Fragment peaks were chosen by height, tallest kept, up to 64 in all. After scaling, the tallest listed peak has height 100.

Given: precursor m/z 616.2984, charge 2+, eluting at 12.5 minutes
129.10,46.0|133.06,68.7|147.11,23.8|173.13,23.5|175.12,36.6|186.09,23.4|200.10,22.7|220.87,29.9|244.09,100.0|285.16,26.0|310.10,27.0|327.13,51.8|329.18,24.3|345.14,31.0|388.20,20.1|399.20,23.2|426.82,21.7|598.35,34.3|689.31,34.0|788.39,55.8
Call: DQTVVNENANK (99%)
PTMs: none; Formula: C49H82N16O21; Calculated mass: 1230.5840 Da; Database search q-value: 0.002; Protein match: Anaerobic ribonucleoside-triphosphate reductase (nrdD, A0A0H2ZR20); Location: 125-135; Taxon: Streptococcus pneumoniae
Peak assignments: y1 = 147.11; y6 = 689.31; y7 = 788.39; b2 = 244.09; b3 = 345.14; y1-H2O = 129.10; b3-H2O = 327.13; internal-NA = 186.09; internal-QTV = 329.18

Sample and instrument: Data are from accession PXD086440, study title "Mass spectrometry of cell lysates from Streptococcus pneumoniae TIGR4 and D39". The study's record names Streptococcus pneumoniae TIGR4 and Streptococcus pneumoniae D39. Filtered lysates separated on Superdex 75 SEC; fractions 4-5 concentrated (10 kDa cutoff), run on 12% SDS-PAGE, Coomassie-stained bands excised and trypsin-digested; LC-MS/MS on Q Exactive HF. Conditions of this sample: strain: TIGR4; genotype: wild type; material: cell lysate; extract: size-exclusion fractions 4-5, >10 kDa, SDS-PAGE band. enzyme=trypsin. Analysis was carried out on Q Exactive HF.